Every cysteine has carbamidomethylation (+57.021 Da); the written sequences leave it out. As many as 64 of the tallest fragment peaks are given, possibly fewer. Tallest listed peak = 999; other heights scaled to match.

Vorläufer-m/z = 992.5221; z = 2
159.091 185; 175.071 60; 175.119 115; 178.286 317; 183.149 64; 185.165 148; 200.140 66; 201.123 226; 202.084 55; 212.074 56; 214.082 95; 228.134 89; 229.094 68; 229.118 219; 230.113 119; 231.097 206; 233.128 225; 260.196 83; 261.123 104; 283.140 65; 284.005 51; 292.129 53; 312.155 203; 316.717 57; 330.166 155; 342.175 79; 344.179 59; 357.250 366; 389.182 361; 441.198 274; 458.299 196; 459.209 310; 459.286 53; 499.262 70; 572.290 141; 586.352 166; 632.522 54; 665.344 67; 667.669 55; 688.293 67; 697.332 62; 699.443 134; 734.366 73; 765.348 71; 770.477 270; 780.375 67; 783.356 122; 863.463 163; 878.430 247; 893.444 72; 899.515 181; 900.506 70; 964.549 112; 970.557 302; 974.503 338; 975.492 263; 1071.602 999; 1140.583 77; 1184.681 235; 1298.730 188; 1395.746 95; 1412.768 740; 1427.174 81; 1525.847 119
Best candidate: DITEINNLTAEAIQTPLK
How sure: fairly confident
Molecular formula: C86H146N22O31; Explained intensity: 61%; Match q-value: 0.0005; Protein: Borealin (Cdca8, Q8BHX3); Position in protein: 92-109; Neutral mass: 1983.030 Da; Order taken from the database: D1-I2, L17-K18
Assigned peaks:
159.091 185 n/a; 175.071 60 n/a; 175.119 115 n/a; 178.286 317 n/a; 183.149 64 n/a; 185.165 148 n/a; 200.140 66 int IN-CO; 201.123 226 a2; 202.084 55 n/a; 212.074 56 n/a; 214.082 95 n/a; 228.134 89 int IN; 229.094 68 int NN; 229.118 219 b2; 230.113 119 int QT; 231.097 206 int TE; 233.128 225 n/a; 260.196 83 y2; 261.123 104 n/a; 283.140 65 n/a; 284.005 51 n/a; 292.129 53 n/a; 312.155 203 b3-H2O; 316.717 57 n/a; 330.166 155 b3; 342.175 79 int INN; 344.179 59 int ITE; 357.250 366 y3; 389.182 361 n/a; 441.198 274 b4-H2O; 458.299 196 y4; 459.209 310 b4; 459.286 53 n/a; 499.262 70 n/a; 572.290 141 b5; 586.352 166 y5; 632.522 54 n/a; 665.344 67 n/a; 667.669 55 n/a; 688.293 67 n/a; 697.332 62 n/a; 699.443 134 y6; 734.366 73 n/a; 765.348 71 n/a; 770.477 270 y7; 780.375 67 n/a; 783.356 122 b7-NH3; 863.463 163 n/a; 878.430 247 n/a; 893.444 72 n/a; 899.515 181 y8; 900.506 70 n/a; 964.549 112 n/a; 970.557 302 y9; 974.503 338 n/a; 975.492 263 n/a; 1071.602 999 y10; 1140.583 77 n/a; 1184.681 235 y11; 1298.730 188 y12; 1395.746 95 y13-NH3; 1412.768 740 y13; 1427.174 81 n/a; 1525.847 119 y14

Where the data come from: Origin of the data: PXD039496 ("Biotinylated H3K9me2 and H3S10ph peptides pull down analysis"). The sample is from Mus musculus. Sample conditions: strain: EGFP-SSC cell line; material: spermatogonial stem cell lysate; treatment: H3K9me2 peptide bait; time: 48 h differentiation co-culture; extract: biotin-streptavidin peptide pull-down, on-bead digest. Proteolytic enzyme: trypsin. Recorded on Orbitrap Fusion Lumos. Peaks come from MaxQuant's processed lists, in which most multiply charged fragments are given as 1+.